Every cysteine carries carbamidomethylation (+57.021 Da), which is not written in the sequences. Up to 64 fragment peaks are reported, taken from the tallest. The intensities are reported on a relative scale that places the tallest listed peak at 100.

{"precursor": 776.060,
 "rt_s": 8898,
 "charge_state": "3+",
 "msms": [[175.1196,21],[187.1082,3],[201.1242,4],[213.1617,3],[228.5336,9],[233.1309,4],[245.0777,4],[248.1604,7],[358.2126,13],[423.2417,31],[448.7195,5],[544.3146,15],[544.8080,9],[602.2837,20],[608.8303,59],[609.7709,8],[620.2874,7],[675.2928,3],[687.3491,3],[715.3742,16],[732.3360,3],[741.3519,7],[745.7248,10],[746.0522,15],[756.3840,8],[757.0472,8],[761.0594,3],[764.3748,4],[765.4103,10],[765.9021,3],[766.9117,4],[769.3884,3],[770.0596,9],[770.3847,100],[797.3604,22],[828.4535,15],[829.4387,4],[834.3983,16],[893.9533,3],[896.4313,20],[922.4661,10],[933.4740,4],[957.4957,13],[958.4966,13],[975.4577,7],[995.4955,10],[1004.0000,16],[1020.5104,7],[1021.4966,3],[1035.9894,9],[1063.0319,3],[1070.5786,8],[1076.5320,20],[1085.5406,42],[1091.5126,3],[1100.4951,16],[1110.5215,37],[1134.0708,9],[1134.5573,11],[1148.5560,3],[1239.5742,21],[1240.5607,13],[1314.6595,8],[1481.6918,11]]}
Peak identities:
| m/z | ion |
|---|---|
| 175.12 | y1 |
| 245.08 | int. DE |
| 423.24 | y6^2 |
| 448.72 | b8^2 |
| 544.31 | y8^2 |
| 602.28 | y4-NH3 |
| 608.83 | y9^2 |
| 620.29 | b11^2 |
| 715.37 | y5-NH3 |
| 732.34 | b13-H2O^2 |
| 741.35 | b13^2 |
| 765.41 | y12^2 |
| 770.06 | prec-H2O^3 |
| 770.38 | prec-NH3^3 |
| 797.36 | b7 |
| 828.45 | y6-NH3 |
| 893.95 | y15^2 |
| 896.43 | b8 |
| 922.47 | y16^2 |
| 957.50 | y7-NH3 |
| 958.50 | y7-NH3 iso1 |
| 995.50 | b9 |
| 1004.00 | y17^2 |
| 1070.58 | y8-NH3 |
| 1076.53 | b18^2 |
| 1085.54 | y18^2 |
| 1110.52 | b10 |
| 1239.57 | b11 |
| 1314.66 | y10-NH3 |
| 1481.69 | b13 |
Potential peptides:
  RYYGGAEVVDEIELLCQRR - confident, 99%
Monoisotopic mass: 2325.1536 Da; Share of listed intensity explained: 71%; Bond coverage: 11 of 18; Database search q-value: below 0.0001; Protein: Serine hydroxymethyltransferase, mitochondrial (Shmt2, Q9CZN7); Organism: Mus musculus; Neutral mass: 2325.158 Da; Stretches of unproven order: G5-E7, I12-E13, L14-R18

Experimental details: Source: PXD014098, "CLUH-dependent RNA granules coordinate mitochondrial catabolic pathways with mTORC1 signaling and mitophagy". Sample from Mus musculus. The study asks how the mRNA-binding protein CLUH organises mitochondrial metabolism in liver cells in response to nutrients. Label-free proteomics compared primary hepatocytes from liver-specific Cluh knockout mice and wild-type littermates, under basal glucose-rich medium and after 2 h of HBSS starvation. Experimental condition: material: primary hepatocytes; genotype: liver-specific Cluh knockout. The enzyme used for digestion was trypsin. The peptide ions were fragmented by HCD; the mass spectrometer was Q Exactive.